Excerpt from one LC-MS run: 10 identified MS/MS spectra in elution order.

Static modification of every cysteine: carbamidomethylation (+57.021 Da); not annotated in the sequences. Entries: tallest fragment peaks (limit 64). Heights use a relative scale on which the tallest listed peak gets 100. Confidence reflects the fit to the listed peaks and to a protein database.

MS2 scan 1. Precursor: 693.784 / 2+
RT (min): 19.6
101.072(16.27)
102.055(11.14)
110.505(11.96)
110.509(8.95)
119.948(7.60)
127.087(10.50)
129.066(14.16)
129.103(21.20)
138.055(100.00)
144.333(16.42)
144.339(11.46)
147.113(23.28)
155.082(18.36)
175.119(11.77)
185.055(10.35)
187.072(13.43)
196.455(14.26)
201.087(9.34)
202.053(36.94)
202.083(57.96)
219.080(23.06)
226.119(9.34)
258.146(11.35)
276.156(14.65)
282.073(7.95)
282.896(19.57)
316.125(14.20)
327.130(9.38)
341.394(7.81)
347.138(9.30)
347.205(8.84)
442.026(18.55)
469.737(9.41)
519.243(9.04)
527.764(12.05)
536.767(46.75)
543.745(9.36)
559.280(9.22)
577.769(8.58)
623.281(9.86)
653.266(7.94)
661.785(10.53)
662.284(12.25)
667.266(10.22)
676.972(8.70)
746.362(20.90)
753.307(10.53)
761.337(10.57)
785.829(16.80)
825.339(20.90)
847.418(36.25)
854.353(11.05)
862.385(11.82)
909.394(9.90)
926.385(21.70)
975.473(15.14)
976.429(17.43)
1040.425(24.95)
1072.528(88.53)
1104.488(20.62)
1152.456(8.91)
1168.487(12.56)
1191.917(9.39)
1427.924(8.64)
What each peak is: 175.119: y_1 +R; 347.205: y_3 +TA; 623.281: y_5 +M(ox)E; 825.339: y_7 +SD; 926.385: y_8 +T; 1040.425: y_9 +N; 1168.487: y_10 +Q; 219.080: b_2 +AM(ox); 347.138: b_3 +Q; 559.280: y_5-64; 761.337: y_7-64; 862.385: y_8-64; 976.429: y_9-64; 1104.488: y_10-64; 155.082: b_2-64; 661.785: parent-64^2; 101.072: imm. Q; 102.055: imm. E; 662.284: parent-64^2 13C
Assignment: AM(ox)QNTSDM(ox)ETAR
Probability: 90%
Another precursor seems to contribute: NSNPQTNENLEK (2+), giving 147.113: y_1; 202.083: b_2; 276.156: y_2; 316.125: b_3; 847.418: y_7; 975.473: y_8; 1072.528: y_9

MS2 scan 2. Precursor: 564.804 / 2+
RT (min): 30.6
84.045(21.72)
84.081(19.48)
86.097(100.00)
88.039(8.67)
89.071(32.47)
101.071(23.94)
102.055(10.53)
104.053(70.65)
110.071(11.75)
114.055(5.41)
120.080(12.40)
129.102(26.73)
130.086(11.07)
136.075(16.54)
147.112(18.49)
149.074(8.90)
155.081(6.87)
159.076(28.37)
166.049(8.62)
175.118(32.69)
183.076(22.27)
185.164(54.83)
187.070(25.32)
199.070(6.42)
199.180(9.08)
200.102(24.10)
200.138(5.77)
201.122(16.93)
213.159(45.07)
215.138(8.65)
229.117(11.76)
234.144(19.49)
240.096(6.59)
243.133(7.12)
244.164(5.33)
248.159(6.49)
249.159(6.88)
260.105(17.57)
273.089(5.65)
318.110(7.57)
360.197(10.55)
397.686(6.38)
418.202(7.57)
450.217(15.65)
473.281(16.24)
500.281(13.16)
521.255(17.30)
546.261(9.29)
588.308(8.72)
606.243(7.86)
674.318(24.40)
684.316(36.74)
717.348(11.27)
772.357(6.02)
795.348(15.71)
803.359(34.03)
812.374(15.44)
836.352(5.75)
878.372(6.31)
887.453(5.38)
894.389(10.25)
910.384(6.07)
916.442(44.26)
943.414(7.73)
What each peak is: 175.118: y_1 +R; 418.202: y_3 +QD; 546.261: y_4 +Q; 674.318: y_5 +Q; 803.359: y_6 +E; 916.442: y_7 +L; 213.159: b_2 +VL; 185.164: a_2; 84.045: imm. E-18; 86.097: imm. L/I; 88.039: imm. D; 101.071: imm. Q; 102.055: imm. E
Assignment: VLLEQQQDR
Probability: 99%
Another precursor seems to contribute: DAMQYASESK (2+), giving 147.112: y_1; 187.070: b_2; 234.144: y_2; 318.110: b_3; 450.217: y_4; 521.255: y_5; 684.316: y_6; 812.374: y_7; 943.414: y_8

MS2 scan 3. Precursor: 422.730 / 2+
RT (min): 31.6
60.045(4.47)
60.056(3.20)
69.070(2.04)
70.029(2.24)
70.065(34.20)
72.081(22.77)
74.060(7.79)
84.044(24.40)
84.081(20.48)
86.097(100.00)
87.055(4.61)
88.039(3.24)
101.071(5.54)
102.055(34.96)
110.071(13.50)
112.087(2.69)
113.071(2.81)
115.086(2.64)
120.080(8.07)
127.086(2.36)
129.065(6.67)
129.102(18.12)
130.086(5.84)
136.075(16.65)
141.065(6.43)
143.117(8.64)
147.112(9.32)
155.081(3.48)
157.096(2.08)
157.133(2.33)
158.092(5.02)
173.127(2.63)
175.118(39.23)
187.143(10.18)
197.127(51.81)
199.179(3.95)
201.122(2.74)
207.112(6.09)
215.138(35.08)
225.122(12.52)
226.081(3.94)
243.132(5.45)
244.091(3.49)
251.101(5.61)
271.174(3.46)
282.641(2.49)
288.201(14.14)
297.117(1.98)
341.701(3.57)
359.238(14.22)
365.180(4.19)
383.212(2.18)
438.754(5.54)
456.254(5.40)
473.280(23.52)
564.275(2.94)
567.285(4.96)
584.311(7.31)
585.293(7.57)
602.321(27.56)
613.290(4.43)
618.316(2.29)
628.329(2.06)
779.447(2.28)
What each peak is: 175.118: y_1 +R; 288.201: y_2 +L; 359.238: y_3 +A; 473.280: y_4 +N; 602.321: y_5 +E; 243.132: b_2 +EL; 158.092: y_1-17; 271.174: y_2-17; 456.254: y_4-17; 584.311: y_5-18; 585.293: y_5-17; 225.122: b_2-18; 102.055: a_1; 215.138: a_2; 226.081: int. EN-18; 244.091: int. EN; 84.044: imm. E-18; 86.097: imm. L/I; 87.055: imm. N; 112.087: imm. R-17
Assignment: ELENALR
Probability: 99%

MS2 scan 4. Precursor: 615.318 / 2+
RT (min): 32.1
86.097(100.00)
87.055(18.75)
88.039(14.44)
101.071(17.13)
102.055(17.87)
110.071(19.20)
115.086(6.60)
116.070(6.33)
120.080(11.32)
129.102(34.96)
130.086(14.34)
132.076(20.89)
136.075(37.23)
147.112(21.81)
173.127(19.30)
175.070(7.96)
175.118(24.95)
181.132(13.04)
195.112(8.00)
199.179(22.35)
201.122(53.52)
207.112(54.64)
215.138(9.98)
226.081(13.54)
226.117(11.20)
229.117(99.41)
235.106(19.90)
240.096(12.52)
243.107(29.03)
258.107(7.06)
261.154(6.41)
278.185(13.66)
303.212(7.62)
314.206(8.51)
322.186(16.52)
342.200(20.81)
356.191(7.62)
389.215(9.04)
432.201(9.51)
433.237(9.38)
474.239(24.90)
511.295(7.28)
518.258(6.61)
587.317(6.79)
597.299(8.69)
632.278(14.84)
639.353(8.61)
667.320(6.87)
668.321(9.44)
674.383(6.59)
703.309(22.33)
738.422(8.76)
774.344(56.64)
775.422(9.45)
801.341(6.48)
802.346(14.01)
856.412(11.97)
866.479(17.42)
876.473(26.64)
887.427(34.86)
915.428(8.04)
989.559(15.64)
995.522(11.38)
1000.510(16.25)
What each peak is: 147.112: y_1 +K; 511.295: y_5; 639.353: y_6 +Q; 738.422: y_7 +V; 866.479: y_9 +GA; 995.522: y_10 +E; 235.106: b_2 +SF; 129.102: y_1-18; 130.086: y_1-17; 207.112: a_2; 101.071: imm. Q; 102.055: imm. E; 110.071: imm. H; 120.080: imm. F
Assignment: SFEGAVQAGHVK
Probability: 95%
Another precursor seems to contribute: VEIIANDQGNR (2+), giving 175.118: y_1; 229.117: b_2; 342.200: b_3; 474.239: y_4; 703.309: y_6; 774.344: y_7; 887.427: y_8; 1000.510: y_9

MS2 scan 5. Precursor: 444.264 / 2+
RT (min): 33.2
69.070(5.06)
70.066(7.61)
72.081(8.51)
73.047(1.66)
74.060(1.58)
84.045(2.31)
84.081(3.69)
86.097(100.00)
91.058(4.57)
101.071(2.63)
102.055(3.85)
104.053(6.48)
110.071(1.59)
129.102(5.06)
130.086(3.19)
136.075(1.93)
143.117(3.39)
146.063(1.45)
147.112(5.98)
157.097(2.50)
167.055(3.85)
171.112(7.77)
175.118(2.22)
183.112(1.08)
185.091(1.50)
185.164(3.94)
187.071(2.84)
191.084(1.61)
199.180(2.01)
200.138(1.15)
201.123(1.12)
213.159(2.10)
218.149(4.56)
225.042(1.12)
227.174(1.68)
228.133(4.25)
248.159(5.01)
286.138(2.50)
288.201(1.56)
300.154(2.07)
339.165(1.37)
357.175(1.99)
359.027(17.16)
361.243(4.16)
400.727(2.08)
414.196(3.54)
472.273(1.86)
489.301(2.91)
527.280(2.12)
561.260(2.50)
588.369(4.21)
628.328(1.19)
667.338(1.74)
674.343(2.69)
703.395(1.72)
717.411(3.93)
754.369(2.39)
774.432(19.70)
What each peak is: 147.112: y_1 +K; 248.159: y_2 +T; 361.243: y_3 +I; 489.301: y_4 +Q; 588.369: y_5 +V; 717.411: y_6 +E; 774.432: y_7 +G; 171.112: b_2 +IG; 300.154: b_3 +E; 527.280: b_5 +VQ; 129.102: y_1-18; 130.086: y_1-17; 472.273: y_4-17; 143.117: a_2; 187.071: int. GE; 200.138: int. VQ-28; 228.133: int. VQ; 286.138: int. GEV; 339.165: int. EVQ-18; 357.175: int. EVQ; 414.196: int. GEVQ; 72.081: imm. V; 74.060: imm. T; 84.045: imm. E-18; 84.081: imm. K-17; 86.097: imm. L/I; 101.071: imm. Q; 102.055: imm. E
Assignment: IGEVQITK
Probability: 99%

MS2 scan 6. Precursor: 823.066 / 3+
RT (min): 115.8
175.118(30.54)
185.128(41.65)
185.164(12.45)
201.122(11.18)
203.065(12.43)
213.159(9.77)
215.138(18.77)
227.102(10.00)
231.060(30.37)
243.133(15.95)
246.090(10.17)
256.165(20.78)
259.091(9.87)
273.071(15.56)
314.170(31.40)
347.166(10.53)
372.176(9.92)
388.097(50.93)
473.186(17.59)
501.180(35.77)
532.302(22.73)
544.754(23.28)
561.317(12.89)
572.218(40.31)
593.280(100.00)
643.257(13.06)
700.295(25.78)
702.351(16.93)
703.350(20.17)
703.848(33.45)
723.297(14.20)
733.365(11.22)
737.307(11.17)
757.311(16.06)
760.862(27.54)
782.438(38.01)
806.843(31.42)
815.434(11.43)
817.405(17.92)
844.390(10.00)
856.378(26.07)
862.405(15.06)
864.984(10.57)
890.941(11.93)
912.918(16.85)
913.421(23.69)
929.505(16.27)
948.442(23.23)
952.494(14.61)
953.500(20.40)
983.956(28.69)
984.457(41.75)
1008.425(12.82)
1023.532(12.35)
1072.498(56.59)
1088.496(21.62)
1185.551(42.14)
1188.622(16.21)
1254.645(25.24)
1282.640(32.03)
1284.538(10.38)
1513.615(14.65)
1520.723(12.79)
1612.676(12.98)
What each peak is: 175.118: y_1 +R; 561.317: y_4 +LCL; 733.365: y_6 +GD; 862.405: y_7 +E; 1088.496: y_9 +PE; 544.754: y_9^2; 1185.551: y_10 +P; 593.280: y_10^2; 844.390: b_7; 1072.498: b_9 +LD; 1282.640: b_11 +PL; 1254.645: a_11
Assignment: FVNRPDDLDPLPPEEGDLCLR
Probability: 90%

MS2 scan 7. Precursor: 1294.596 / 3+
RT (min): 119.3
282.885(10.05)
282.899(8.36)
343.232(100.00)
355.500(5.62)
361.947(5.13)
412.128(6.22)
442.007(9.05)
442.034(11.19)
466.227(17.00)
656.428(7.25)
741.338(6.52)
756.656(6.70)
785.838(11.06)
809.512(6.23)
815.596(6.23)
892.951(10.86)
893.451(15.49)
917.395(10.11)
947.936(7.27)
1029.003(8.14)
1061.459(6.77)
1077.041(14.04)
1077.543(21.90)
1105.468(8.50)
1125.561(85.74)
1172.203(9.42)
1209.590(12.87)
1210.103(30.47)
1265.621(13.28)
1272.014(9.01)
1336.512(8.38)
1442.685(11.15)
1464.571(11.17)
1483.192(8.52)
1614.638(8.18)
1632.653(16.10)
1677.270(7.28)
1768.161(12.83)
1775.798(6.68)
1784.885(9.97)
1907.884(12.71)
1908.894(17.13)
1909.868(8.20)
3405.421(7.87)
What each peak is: 343.232: y_3 +PVK; 656.428: y_6 +SLI; 1784.885: y_15; 892.951: y_15^2; 1077.041: y_19^2; 1125.561: y_20^2 +P; 1209.590: y_22^2 +PA; 1483.192: y_27^2; 917.395: b_8; 1061.459: b_10 +GS; 1336.512: b_12 +CD; 1464.571: b_13 +Q; 1632.653: b_15 +PA; 1614.638: b_15-18; 466.227: int. PPAAE; 741.338: int. PQKEEE; 893.451: y_15^2 13C; 1077.543: y_19^2 13C
Assignment: LGLSCEEQGSCDQPAPPAAEPQKEEEWSDSLIPVK
Probability: 90%

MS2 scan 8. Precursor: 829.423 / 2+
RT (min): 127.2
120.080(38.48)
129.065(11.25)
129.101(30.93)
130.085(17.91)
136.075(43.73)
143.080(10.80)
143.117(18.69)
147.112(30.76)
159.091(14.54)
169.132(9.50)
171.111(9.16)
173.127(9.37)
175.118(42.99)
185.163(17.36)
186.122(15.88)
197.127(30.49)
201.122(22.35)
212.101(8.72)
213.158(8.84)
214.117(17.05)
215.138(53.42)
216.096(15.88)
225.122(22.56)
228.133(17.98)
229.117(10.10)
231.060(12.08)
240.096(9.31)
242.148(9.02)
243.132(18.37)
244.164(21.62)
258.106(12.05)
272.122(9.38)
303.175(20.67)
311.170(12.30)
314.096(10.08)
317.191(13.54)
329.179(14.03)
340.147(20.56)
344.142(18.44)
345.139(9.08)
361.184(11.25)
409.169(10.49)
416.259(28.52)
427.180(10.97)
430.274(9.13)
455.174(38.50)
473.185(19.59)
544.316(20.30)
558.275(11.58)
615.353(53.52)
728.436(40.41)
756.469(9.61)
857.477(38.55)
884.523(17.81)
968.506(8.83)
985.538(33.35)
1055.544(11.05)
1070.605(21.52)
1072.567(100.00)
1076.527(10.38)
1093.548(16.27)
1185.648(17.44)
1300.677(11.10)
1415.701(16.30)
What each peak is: 175.118: y_1 +R; 303.175: y_2 +Q; 416.259: y_3 +L; 544.316: y_4 +Q; 615.353: y_5 +A; 728.436: y_6 +I; 857.477: y_7 +E; 985.538: y_8 +Q; 1072.567: y_9 +S; 1185.648: y_10 +L; 1300.677: y_11 +D; 1415.701: y_12 +D; 243.132: b_2 +EL; 473.185: b_4 +DD; 968.506: y_8-17; 1055.544: y_9-17; 225.122: b_2-18; 340.147: b_3-18; 455.174: b_4-18; 215.138: a_2; 173.127: int. LS-28; 201.122: int. LS; 216.096: int. SQ; 229.117: int. LD; 231.060: int. DD; 240.096: int. QE-18; 242.148: int. QL; 258.106: int. QE; 311.170: int. LSQ-18; 329.179: int. LSQ; 344.142: int. LDD; 345.139: int. SQE
Assignment: ELDDLSQEIAQLQR
Probability: 95%

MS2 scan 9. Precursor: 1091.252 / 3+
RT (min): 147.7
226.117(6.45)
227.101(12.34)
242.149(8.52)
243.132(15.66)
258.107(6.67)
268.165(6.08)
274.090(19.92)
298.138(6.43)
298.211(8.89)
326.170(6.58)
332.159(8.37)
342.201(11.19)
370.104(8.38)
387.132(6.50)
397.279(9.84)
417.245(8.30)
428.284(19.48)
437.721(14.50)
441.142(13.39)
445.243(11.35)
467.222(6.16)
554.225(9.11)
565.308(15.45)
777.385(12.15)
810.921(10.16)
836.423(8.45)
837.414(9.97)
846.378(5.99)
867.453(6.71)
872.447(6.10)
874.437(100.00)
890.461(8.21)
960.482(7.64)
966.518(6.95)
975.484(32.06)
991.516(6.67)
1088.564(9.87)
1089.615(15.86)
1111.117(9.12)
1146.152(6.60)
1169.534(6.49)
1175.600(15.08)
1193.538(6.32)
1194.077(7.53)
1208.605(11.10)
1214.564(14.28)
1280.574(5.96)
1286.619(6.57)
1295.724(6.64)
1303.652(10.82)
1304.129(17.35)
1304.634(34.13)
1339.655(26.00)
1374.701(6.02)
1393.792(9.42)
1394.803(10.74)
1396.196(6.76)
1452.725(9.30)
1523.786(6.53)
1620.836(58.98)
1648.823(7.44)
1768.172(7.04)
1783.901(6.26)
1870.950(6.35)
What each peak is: 565.308: y_4; 777.385: y_6 +PD; 874.437: y_7 +P; 437.721: y_7^2; 975.484: y_8 +T; 1088.564: y_9 +L; 1175.600: y_10 +S; 1303.652: y_11 +Q; 1374.701: y_12 +A; 243.132: b_2 +IE; 342.201: b_3 +V; 890.461: b_8; 332.159: y_5-17^2; 1286.619: y_11-17; 872.447: b_8-18
Assignment: IEVFTQATPLTLDLVQQAQSLTPPDYNLR
Probability: 90%

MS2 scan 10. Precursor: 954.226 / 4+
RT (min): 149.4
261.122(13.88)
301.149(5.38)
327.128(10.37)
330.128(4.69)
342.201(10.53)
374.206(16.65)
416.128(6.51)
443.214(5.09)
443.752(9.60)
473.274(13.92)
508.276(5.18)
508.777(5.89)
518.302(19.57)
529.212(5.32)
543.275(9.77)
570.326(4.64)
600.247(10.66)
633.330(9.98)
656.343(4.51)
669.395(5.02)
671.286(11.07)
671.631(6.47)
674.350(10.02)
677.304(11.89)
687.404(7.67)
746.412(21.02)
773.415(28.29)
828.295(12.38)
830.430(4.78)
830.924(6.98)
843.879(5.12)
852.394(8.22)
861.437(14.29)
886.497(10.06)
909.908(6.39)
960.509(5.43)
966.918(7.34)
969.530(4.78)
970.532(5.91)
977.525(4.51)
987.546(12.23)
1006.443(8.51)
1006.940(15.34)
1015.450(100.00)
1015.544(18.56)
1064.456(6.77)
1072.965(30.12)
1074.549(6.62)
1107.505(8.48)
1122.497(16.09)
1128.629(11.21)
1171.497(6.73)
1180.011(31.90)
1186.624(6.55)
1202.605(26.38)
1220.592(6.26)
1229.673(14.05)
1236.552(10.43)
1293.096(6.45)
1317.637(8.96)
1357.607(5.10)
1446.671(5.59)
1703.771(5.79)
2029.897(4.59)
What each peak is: 518.302: y_4; 633.330: y_5 +D; 746.412: y_6 +L; 861.437: y_7 +D; 960.509: y_8 +V; 1074.549: y_9 +N; 1202.605: y_11 +GA; 1317.637: y_12 +D; 1446.671: y_13 +E; 1703.771: y_15 +QE; 852.394: y_15^2; 909.908: y_16^2 +D; 966.918: y_17^2 +N; 2029.897: y_18 +P; 1015.450: y_18^2; 677.304: y_18^3; 1072.965: y_19^2 +D; 1122.497: y_20^2 +V; 1180.011: y_21^2 +D; 1236.552: y_22^2 +L; 1293.096: y_23^2 +L; 1357.607: y_24^2 +E; 687.404: b_6; 987.546: b_9 +SNV; 1229.673: b_11 +IE; 843.879: y_15-17^2; 1006.443: y_18-18^2; 1006.940: y_18-17^2; 1064.456: y_19-17^2; 1171.497: y_21-17^2; 570.326: b_5-18; 669.395: b_6-18; 969.530: b_9-18; 261.122: int. PY; 301.149: int. VSN; 327.128: int. DPN; 330.128: int. DVD; 342.201: int. VIE; 374.206: int. LPY; 443.214: int. LDVD; 473.274: int. PYLV; 674.350: int. PYLVSN
Assignment: TLPYLVSNVIELLDVDPNDQEEDGANVDLDSQRK
Probability: 99%

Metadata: Organism: Sparus aurata. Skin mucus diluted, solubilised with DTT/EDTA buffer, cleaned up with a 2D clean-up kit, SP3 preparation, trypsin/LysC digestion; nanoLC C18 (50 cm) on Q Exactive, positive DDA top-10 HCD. Sample conditions: material: skin mucus; treatment: hypoxia. Digestion protease: trypsin. The spectra were recorded on Q Exactive.